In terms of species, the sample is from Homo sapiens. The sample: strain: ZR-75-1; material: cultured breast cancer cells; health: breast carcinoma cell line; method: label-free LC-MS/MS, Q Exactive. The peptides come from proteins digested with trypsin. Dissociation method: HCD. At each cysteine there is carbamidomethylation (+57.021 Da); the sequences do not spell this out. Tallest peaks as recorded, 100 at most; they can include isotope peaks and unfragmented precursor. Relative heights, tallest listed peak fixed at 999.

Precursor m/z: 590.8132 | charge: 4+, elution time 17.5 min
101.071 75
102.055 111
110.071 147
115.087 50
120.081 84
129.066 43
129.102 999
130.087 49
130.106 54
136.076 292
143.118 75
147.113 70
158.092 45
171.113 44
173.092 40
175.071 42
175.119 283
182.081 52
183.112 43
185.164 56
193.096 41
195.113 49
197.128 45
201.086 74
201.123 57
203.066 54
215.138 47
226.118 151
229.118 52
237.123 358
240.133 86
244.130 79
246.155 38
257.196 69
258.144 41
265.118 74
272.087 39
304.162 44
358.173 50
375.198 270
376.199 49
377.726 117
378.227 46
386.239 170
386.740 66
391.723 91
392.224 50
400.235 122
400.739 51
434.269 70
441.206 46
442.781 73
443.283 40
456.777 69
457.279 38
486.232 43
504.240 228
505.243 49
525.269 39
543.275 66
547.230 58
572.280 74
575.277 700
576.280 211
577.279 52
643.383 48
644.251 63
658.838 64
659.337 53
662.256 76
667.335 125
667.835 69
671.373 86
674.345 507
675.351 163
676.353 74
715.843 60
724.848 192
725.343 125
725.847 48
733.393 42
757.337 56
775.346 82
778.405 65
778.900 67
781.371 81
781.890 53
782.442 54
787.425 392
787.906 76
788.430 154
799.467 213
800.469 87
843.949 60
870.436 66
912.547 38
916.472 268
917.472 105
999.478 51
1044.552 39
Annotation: y1 +R 175.119, y2 +E 304.162, y3 +A 375.198, y4 +E 504.240, y5 +A 575.277, y6 +V 674.345, y7 +I 787.425, y8 +E 916.472, y12++ 667.335, y13++ +D 724.848, b2 +KK 257.196, b2++ 129.102, b5 +KEE 643.383, b7 +GV 799.467, b7++ 400.235, b8 +I 912.547, b8++ 456.777, b12++ 658.838, b14+++ +KE 525.269, b15++ +I 843.949, y1-NH3 158.092, y3-NH3 358.173, y4-H2O 486.232, y13-H2O++ 715.843, b7-NH3 782.442, b7-NH3++ 391.723, b14-H2O++ 778.405, b14-NH3++ 778.900, int. VA-CO 143.118, int. VA 171.113, int. AE-CO 173.092, int. SS 175.071, int. AE 201.086, int. ID-CO 201.123, int. DS 203.066, int. ID 229.118, int. KE-H2O 240.133, int. DK 244.130, int. KE 258.144, int. KKE 386.239, Imm-E 102.055, y3 M+1 376.199, b7-NH3++ M+1 392.224, b7++ M+1 400.739, b8++ M+1 457.279, y4 M+1 505.243, y5 M+1 576.280, y5 M+2 577.279, b12++ M+1 659.337, y12++ M+1 667.835, y6 M+1 675.351, y6 M+2 676.353, y13++ M+1 725.343, y13++ M+2 725.847, y7 M+1 788.430, b7 M+1 800.469, y8 M+1 917.472
Best candidate: KKKEEGVIDSSDKEIVAEAER (0.99)
PTMs: none; Molecular formula: C99H170N28O38; Calculated monoisotopic mass: 2359.2231 Da; Species: Homo sapiens; Measured neutral mass: 2359.224 Da; Residues the ladder does not order: K3-E5, G6-V7, S10-D12